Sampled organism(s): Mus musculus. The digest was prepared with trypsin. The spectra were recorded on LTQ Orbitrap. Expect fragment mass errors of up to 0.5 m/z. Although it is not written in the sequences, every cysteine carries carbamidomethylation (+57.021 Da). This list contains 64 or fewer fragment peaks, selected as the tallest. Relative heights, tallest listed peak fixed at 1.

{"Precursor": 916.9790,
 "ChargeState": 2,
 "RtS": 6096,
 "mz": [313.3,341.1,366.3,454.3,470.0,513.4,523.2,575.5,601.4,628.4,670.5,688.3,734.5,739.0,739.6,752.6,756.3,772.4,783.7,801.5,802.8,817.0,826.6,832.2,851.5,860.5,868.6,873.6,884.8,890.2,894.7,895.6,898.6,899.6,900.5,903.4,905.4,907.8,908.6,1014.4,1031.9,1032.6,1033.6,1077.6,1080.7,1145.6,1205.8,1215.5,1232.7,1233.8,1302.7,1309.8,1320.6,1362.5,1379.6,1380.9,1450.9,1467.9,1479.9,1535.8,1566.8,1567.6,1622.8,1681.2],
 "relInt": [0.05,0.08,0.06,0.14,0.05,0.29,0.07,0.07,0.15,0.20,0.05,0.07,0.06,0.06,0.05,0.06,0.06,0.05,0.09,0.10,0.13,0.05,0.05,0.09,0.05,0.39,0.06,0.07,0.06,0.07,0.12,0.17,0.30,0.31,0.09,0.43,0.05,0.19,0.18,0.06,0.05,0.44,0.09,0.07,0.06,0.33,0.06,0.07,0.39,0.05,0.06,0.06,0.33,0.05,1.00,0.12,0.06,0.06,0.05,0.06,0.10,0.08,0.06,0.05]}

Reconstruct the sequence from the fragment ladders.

The precursor at m/z 916.9790, charge 2+, has a neutral mass of 1831.943 Da.

Stepping through the y ions from the C-terminus, beginning from water plus a proton (19.018):
y(n) 366.3: +347.3 = a stretch that the mass alone does not identify
y(n) 513.4: +147.1 = F
y(n) 628.4: +115.0 = D
y(n) 756.3: +127.9 = K/Q
y(n) 903.4: +147.1 = F
y(n) 1032.6: +129.2 = E
y(n) 1145.6: +113.0 = L/I
y(n) 1232.7: +87.1 = S
y(n) 1379.6: +146.9 = F
y(n) 1535.8: +156.2 = a mass that would fit R, or G + V
y(n) 1622.8: +87.0 = S
From the final y ion to the whole peptide (MH+): 210.2 = a mass that would fit L/I + P

The b series goes from the N-terminus, and its starting value is a proton (1.007):
b(n) 454.3: +453.3 = a stretch that the mass alone does not identify
b(n) 601.4: +147.1 = F
b(n) 688.3: +86.9 = S
b(n) 801.5: +113.2 = L/I
b(n) 1077.6: +276.1 = a mass that would fit E + F, or E + M(+15.99), or L/I + Y
b(n) 1205.8: +128.2 = K/Q
b(n) 1320.6: +114.8 = D
b(n) 1566.8: +246.2 = a mass that would fit D + M, or F + V, or M(+15.99) + V
The whole peptide (MH+ - H2O) lies 248.1 above the last b ion, matching a mass that would fit F + T, or M(+15.99) + T

Between the cleavages of b 1566.8 and y 366.3, by the precursor mass: 99.1 = V

From these steps alone: <210.2>S<156.2>FSLEF(K/Q)DFV<248.1>. Any L could be I.

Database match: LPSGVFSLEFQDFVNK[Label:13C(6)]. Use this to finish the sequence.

210.2 = LP (calculated 210.137)
156.2 = GV (calculated 156.090)
248.1 = NK[Label:13C(6)] (calculated 248.158)
Its calculated mass is 1831.945 Da, and the precursor gives 1831.943.

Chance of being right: 99%
Peak identities: y3 (366.3) | b5 (454.3) | y4 (513.4) | b6 (601.4) | y5 (628.4) | b7-H2O (670.5) | b7 (688.3) | y6 (756.3) | b8 (801.5) | y15-H2O 2+ (851.5) | y15 2+ (860.5) | y7 (903.4) | precursor-H2O 2+ (907.8) | y8 (1032.6) | y8 iso1 (1033.6) | b10 (1077.6) | y9 (1145.6) | b11 (1205.8) | y10 (1232.7) | y10 iso1 (1233.8) | b12-H2O (1302.7) | b12 (1320.6) | y11 (1379.6) | y13 (1535.8) | b14 (1566.8) | b14 iso1 (1567.6) | y14 (1622.8)